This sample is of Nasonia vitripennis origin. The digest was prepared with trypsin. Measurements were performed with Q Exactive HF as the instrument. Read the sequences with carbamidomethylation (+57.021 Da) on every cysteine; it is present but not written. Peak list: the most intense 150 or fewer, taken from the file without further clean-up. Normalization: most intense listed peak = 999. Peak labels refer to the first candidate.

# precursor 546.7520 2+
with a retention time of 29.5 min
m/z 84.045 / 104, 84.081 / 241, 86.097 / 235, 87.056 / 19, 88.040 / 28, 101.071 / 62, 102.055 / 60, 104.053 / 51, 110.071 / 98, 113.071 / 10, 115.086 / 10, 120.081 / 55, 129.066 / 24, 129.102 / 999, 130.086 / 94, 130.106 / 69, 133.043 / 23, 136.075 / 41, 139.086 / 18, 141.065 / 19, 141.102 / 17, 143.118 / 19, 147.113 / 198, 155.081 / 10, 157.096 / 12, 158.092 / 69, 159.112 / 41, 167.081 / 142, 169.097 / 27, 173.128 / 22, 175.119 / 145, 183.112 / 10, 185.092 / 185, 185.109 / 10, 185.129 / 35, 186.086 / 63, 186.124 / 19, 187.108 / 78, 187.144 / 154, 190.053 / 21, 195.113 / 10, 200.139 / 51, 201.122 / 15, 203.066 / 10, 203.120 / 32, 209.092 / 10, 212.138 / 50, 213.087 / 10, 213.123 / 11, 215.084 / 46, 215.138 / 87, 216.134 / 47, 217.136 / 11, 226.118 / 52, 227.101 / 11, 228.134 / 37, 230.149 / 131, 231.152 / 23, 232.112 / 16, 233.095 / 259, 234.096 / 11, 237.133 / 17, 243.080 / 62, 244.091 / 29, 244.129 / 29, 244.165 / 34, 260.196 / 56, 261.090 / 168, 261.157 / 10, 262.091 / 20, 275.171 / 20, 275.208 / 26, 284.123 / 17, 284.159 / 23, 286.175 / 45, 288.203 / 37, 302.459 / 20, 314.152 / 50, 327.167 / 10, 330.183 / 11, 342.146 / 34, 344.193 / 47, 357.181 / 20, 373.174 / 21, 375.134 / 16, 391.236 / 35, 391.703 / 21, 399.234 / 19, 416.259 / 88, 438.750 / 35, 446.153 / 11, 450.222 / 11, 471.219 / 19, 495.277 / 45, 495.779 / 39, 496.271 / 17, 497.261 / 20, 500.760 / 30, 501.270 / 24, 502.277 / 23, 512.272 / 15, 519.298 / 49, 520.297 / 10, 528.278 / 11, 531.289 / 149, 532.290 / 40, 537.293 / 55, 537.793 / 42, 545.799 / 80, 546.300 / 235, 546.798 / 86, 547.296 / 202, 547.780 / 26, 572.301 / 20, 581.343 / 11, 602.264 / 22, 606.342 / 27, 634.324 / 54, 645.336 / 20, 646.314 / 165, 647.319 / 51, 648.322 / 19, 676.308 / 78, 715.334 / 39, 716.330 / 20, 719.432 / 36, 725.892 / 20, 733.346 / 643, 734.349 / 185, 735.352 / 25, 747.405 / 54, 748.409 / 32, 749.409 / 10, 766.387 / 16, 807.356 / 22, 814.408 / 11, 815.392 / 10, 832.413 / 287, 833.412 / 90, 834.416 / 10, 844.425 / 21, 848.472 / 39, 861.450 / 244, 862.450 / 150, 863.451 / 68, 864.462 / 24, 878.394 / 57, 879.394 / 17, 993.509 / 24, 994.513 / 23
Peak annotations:
- 175.119: y1
- 288.203: y2
- 416.259: y3
- 531.289: y4
- 646.314: y5
- 733.346: y6
- 832.413: y7
- 261.090: b2
- 158.092: y1-NH3
- 399.234: y3-NH3
- 715.334: y6-H2O
- 814.408: y7-H2O
- 815.392: y7-NH3
- 243.080: b2-H2O
- 342.146: b3-H2O
- 102.055: a1
- 233.095: a2
- 446.153: internal SDDQ
- 84.045: immonium E-H2O
- 86.097: immonium L/I
- 88.040: immonium D
- 101.071: immonium Q
- 104.053: immonium M
- 234.096: a2 isotope
- 262.091: b2 isotope
- 532.290: y4 isotope
- 647.319: y5 isotope
- 648.322: y5 2nd isotope
- 734.349: y6 isotope
- 735.352: y6 2nd isotope
- 833.412: y7 isotope
- 834.416: y7 2nd isotope
Candidate: EMVSDDQIR
Confidence: very high, 99%
PTMs: none | Chemical formula: C43H73N13O18S | Monoisotopic mass: 1091.4917 Da | Error: -2.1 ppm | Matched intensity: 34% | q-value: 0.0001 | Neutral mass: 1091.489 Da
Probably mixed in: TKNLDQMLK/2 at m/z 545.80, with y1 147.113, b2 230.149, y2 260.196, b3 344.193, y3 391.236, y4 519.298, b5 572.301, y5 634.324, y6 747.405, y7 861.450